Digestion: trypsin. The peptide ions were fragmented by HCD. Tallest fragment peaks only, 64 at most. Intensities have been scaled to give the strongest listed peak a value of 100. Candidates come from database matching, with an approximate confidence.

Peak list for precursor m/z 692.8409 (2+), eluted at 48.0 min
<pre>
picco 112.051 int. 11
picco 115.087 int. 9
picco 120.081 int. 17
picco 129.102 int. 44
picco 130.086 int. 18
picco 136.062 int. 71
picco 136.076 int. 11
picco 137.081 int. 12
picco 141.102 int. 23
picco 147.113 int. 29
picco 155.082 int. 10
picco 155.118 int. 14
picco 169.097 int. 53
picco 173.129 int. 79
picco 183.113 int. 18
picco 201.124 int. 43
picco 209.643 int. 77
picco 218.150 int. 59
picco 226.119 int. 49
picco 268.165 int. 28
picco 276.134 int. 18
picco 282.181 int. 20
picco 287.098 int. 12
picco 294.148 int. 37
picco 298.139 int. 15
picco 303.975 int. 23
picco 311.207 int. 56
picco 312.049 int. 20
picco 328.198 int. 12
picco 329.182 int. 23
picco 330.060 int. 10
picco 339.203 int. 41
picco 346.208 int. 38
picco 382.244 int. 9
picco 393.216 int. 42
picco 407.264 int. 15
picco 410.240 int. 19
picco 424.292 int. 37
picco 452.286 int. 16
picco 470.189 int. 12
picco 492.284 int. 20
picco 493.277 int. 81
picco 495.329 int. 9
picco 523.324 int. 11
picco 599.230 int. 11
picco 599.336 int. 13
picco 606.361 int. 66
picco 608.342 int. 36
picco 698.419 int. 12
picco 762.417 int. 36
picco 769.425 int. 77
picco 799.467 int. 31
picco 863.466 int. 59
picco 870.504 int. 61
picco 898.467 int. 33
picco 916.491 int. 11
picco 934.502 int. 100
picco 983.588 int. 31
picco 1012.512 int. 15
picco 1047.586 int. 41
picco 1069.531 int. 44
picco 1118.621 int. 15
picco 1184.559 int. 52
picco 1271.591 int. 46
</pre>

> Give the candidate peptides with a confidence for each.
LSDGNEYLFQAK
Posterior probability: 99%

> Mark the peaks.
immonium F 120.081, y1-H2O 129.102, y1-NH3 130.086, immonium Y 136.076, y1 147.113, a2 173.129, b2-H2O 183.113, b2 201.124, y2 218.150, int DGN 287.098, b3-H2O 298.139, y3-H2O 328.198, y3-NH3 329.182, y3 346.208, b5-NH3 470.189, y4 493.277, b6-NH3 599.230, y5 606.361, y6 769.425, y7 898.467, y8 1012.512, y9 1069.531, y10 1184.559, y11 1271.591
Apparently also in the isolation window: LGPALATGNVVVM[Oxidation]K [z=2] - b3 268.165, y2 294.148, b4 339.203, y3 393.216, b5 452.286, y4 492.284, b6 523.324, y7 762.417, y8 863.466, y9 934.502, y10 1047.586, y11 1118.621